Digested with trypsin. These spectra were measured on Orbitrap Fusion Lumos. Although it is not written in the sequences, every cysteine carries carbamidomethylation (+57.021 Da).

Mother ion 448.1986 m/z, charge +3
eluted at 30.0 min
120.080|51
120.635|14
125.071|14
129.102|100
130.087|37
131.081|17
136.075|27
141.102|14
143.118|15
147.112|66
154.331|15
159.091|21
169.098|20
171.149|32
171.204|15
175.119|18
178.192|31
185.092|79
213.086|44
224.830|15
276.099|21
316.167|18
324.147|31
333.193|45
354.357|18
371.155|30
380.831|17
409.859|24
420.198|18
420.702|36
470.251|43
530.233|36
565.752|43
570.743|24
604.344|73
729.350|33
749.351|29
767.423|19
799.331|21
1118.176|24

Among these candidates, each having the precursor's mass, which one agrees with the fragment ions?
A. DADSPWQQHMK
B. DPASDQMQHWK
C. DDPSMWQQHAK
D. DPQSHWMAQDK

B, which is DPASDQMQHWK. The b and y ion matches total 1 for A, 8 for B, 1 for C and 3 for D.

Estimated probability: 0.99
Labelled peaks: 147.112 y1 +K, 333.193 y2 +W, 470.251 y3 +H, 729.350 y5 +MQ, 530.233 y8^2+ +SDQ, 565.752 y9^2+ +A, 409.859 y10^3+ +P, 213.086 b2 +DP, 371.155 b4 +AS, 129.102 y1-H2O, 130.087 y1-NH3, 316.167 y2-NH3, 420.702 y6-NH3^2+, 185.092 a2, 141.102 PA-CO internal, 169.098 PA internal, 324.147 HW internal, 159.091 immonium W